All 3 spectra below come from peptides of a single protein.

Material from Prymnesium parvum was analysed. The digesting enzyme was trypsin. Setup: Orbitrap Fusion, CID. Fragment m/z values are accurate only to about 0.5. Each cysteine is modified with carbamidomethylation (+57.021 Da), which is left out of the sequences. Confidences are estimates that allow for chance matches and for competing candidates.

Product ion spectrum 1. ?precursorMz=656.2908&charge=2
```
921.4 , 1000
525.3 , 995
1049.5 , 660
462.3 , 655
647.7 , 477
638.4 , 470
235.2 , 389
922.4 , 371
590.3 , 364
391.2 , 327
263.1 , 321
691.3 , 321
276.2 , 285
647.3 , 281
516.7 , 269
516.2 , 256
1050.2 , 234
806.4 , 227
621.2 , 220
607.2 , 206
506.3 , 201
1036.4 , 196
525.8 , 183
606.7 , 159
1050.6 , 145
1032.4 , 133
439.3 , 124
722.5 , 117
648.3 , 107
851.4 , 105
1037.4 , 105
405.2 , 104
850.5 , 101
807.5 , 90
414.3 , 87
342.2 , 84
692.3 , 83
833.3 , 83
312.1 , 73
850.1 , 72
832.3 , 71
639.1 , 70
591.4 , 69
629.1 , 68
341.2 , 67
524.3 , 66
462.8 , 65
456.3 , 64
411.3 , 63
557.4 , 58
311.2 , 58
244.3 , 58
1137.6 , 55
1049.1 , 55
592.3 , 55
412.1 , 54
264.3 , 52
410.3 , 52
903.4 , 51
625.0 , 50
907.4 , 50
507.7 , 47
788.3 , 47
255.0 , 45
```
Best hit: VYQDDTQGETR - almost certain
Peak assignments:
```
921.4 , 1000 <y8>
525.3 , 995 <y9 2+>
1049.5 , 660 <y9>
462.3 , 655 <y4>
647.7 , 477 <prec-H2O 2+>
638.4 , 470 <?>
235.2 , 389 <a2>
922.4 , 371 <y8 isotope>
590.3 , 364 <y5>
391.2 , 327 <b3>
263.1 , 321 <b2>
691.3 , 321 <y6>
276.2 , 285 <y2>
647.3 , 281 <?>
516.7 , 269 <?>
516.2 , 256 <y9-H2O 2+>
1050.2 , 234 <?>
806.4 , 227 <y7>
621.2 , 220 <b5>
607.2 , 206 <y10 2+>
506.3 , 201 <b4>
1036.4 , 196 <b9>
525.8 , 183 <?>
606.7 , 159 <?>
1050.6 , 145 <?>
1032.4 , 133 <y9-NH3>
439.3 , 124 <?>
722.5 , 117 <b6>
648.3 , 107 <?>
851.4 , 105 <?>
1037.4 , 105 <b9 isotope>
405.2 , 104 <y3>
850.5 , 101 <b7>
807.5 , 90 <y7 isotope>
414.3 , 87 <?>
342.2 , 84 <?>
692.3 , 83 <y6 isotope>
833.3 , 83 <b7-NH3>
312.1 , 73 <?>
850.1 , 72 <?>
832.3 , 71 <b7-H2O>
639.1 , 70 <?>
591.4 , 69 <y5 isotope>
629.1 , 68 <?>
341.2 , 67 <?>
524.3 , 66 <?>
462.8 , 65 <?>
456.3 , 64 <?>
411.3 , 63 <?>
557.4 , 58 <?>
311.2 , 58 <?>
244.3 , 58 <?>
1137.6 , 55 <b10>
1049.1 , 55 <?>
592.3 , 55 <?>
412.1 , 54 <?>
264.3 , 52 <?>
410.3 , 52 <?>
903.4 , 51 <y8-H2O>
625.0 , 50 <?>
907.4 , 50 <b8>
507.7 , 47 <?>
788.3 , 47 <?>
255.0 , 45 <?>
```

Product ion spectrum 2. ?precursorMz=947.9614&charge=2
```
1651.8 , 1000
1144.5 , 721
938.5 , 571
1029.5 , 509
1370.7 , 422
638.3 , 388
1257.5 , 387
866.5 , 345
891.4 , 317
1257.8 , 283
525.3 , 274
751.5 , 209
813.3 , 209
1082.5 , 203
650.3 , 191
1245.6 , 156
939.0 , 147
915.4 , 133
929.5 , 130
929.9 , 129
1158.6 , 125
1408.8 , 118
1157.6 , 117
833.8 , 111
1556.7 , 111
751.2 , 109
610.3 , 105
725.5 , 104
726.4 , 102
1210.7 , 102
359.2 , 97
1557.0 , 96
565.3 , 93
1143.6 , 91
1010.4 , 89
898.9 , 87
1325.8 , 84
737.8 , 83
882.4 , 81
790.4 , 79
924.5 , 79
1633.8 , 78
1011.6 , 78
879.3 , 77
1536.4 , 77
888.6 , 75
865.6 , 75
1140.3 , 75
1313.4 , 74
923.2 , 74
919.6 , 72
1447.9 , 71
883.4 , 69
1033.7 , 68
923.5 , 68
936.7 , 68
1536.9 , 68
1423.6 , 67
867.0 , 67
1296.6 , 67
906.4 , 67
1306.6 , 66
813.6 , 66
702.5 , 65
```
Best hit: LPQWLLDSEYYQDPK - almost certain
Peak assignments:
```
1651.8 , 1000 <b13>
1144.5 , 721 <y9>
938.5 , 571 <prec-H2O 2+>
1029.5 , 509 <y8>
1370.7 , 422 <y11>
638.3 , 388 <b5>
1257.5 , 387 <y10>
866.5 , 345 <b7>
891.4 , 317 <y14 2+>
1257.8 , 283 <?>
525.3 , 274 <b4>
751.5 , 209 <b6>
813.3 , 209 <y6>
1082.5 , 203 <b9>
650.3 , 191 <y5>
1245.6 , 156 <b10>
939.0 , 147 <?>
915.4 , 133 <?>
929.5 , 130 <?>
929.9 , 129 <?>
1158.6 , 125 <?>
1408.8 , 118 <b11>
1157.6 , 117 <?>
833.8 , 111 <?>
1556.7 , 111 <y12>
751.2 , 109 <?>
610.3 , 105 <a5>
725.5 , 104 <?>
726.4 , 102 <?>
1210.7 , 102 <?>
359.2 , 97 <y3>
1557.0 , 96 <?>
565.3 , 93 <?>
1143.6 , 91 <?>
1010.4 , 89 <?>
898.9 , 87 <?>
1325.8 , 84 <?>
737.8 , 83 <?>
882.4 , 81 <y14-H2O 2+>
790.4 , 79 <?>
924.5 , 79 <y7-H2O>
1633.8 , 78 <b13-H2O>
1011.6 , 78 <?>
879.3 , 77 <?>
1536.4 , 77 <?>
888.6 , 75 <?>
865.6 , 75 <?>
1140.3 , 75 <?>
1313.4 , 74 <?>
923.2 , 74 <?>
919.6 , 72 <?>
1447.9 , 71 <?>
883.4 , 69 <?>
1033.7 , 68 <?>
923.5 , 68 <?>
936.7 , 68 <b8-NH3>
1536.9 , 68 <b12>
1423.6 , 67 <?>
867.0 , 67 <?>
1296.6 , 67 <?>
906.4 , 67 <?>
1306.6 , 66 <?>
813.6 , 66 <?>
702.5 , 65 <?>
```

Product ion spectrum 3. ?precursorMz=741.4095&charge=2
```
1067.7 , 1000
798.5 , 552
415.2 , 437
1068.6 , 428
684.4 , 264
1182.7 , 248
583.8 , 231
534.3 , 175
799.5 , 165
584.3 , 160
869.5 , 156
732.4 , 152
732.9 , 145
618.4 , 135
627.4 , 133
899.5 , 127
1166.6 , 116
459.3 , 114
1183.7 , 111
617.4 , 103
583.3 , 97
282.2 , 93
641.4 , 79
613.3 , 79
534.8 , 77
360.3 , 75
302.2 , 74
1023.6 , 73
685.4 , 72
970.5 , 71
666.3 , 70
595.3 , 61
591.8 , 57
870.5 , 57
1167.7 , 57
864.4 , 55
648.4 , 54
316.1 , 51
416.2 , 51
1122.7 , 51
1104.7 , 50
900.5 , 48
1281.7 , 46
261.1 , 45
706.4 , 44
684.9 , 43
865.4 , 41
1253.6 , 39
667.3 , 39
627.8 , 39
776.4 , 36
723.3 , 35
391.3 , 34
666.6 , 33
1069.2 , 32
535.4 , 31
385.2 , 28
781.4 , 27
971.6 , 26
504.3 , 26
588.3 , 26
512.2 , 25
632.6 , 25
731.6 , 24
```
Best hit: ISVDPATPLEVVNK - almost certain
Peak assignments:
```
1067.7 , 1000 <y10>
798.5 , 552 <y7>
415.2 , 437 <b4>
1068.6 , 428 <y10 isotope>
684.4 , 264 <b7>
1182.7 , 248 <y11>
583.8 , 231 <?>
534.3 , 175 <y10 2+>
799.5 , 165 <y7 isotope>
584.3 , 160 <?>
869.5 , 156 <?>
732.4 , 152 <prec-H2O 2+>
732.9 , 145 <?>
618.4 , 135 <?>
627.4 , 133 <?>
899.5 , 127 <y8>
1166.6 , 116 <?>
459.3 , 114 <y4>
1183.7 , 111 <y11 isotope>
617.4 , 103 <?>
583.3 , 97 <b6>
282.2 , 93 <b3-H2O>
641.4 , 79 <y12 2+>
613.3 , 79 <?>
534.8 , 77 <?>
360.3 , 75 <y3>
302.2 , 74 <?>
1023.6 , 73 <b10>
685.4 , 72 <?>
970.5 , 71 <y9>
666.3 , 70 <b7-H2O>
595.3 , 61 <?>
591.8 , 57 <y11 2+>
870.5 , 57 <?>
1167.7 , 57 <?>
864.4 , 55 <?>
648.4 , 54 <?>
316.1 , 51 <?>
416.2 , 51 <b4 isotope>
1122.7 , 51 <b11>
1104.7 , 50 <b11-H2O>
900.5 , 48 <y8 isotope>
1281.7 , 46 <y12>
261.1 , 45 <y2>
706.4 , 44 <?>
684.9 , 43 <y13 2+>
865.4 , 41 <?>
1253.6 , 39 <?>
667.3 , 39 <?>
627.8 , 39 <?>
776.4 , 36 <?>
723.3 , 35 <?>
391.3 , 34 <?>
666.6 , 33 <?>
1069.2 , 32 <?>
535.4 , 31 <?>
385.2 , 28 <?>
781.4 , 27 <?>
971.6 , 26 <y9 isotope>
504.3 , 26 <?>
588.3 , 26 <y5>
512.2 , 25 <b5>
632.6 , 25 <?>
731.6 , 24 <?>
```

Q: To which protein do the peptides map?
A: GH16 domain-containing protein (AB1Y20_003071, A0AB34JCJ9).

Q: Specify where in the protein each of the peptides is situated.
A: ISVDPATPLEVVNK (235-248), VYQDDTQGETR (574-584), LPQWLLDSEYYQDPK (716-730).

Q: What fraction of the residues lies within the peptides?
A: Covered: 40 of 767 residues = 5%.